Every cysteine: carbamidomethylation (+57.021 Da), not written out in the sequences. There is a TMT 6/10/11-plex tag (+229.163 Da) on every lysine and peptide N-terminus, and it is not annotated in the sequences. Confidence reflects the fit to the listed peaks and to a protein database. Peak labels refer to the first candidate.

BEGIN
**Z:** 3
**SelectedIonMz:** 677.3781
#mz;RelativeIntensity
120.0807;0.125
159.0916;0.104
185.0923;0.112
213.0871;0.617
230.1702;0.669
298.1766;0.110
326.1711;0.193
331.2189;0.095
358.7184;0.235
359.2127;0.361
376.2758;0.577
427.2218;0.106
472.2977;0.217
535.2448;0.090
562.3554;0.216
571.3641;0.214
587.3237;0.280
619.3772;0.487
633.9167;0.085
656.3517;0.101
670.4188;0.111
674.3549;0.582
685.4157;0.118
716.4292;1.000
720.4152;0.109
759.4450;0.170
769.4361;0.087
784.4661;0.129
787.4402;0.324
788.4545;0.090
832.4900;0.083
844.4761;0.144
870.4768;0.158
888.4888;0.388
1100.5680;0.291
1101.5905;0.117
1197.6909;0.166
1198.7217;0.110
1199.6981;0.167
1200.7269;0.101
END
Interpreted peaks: 376.2758 is y1, 562.3554 is y2, 619.3772 is y3, 716.4292 is y4, 358.7184 is y4(2+), 359.2127 is b1, 472.2977 is b2, 587.3237 is b3, 674.3549 is b4, 787.4402 is b5, 888.4888 is b6, 1100.5680 is b8, 656.3517 is b4-H2O, 769.4361 is b5-H2O, 870.4768 is b6-H2O, 331.2189 is a1, 759.4450 is a5, 185.0923 is internal PD-CO, 213.0871 is internal PD, 326.1711 is internal PDI, 427.2218 is internal ITPD, 159.0916 is Imm-W, 230.1702 is intact tag
Suggested sequence: ELDSITPDITPGWK
ID confidence: 0.99
Monoisotopic mass: 2029.1138 Da; Precursor mass error: -0.6 ppm; Bond coverage: 11 of 13; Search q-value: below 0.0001; Protein: MICOS complex subunit Mic60 (Immt, Q3KR86); Protein's organism: Rattus norvegicus; Neutral mass: 2029.112 Da; Residues whose order the peaks leave open: P7-D8, I9-T10

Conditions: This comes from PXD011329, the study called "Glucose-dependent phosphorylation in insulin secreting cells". This one is from Rattus norvegicus. Sample conditions: strain: INS-1E; material: cell lysate; medium: Krebs-Ringer bicarbonate HEPES buffer; multiplexed conditions: high glucose 16.7 mM and low glucose 2.5 mM at 5, 30 and 60 min. Proteins were subjected to digestion with trypsin. The data come from LTQ Orbitrap Elite.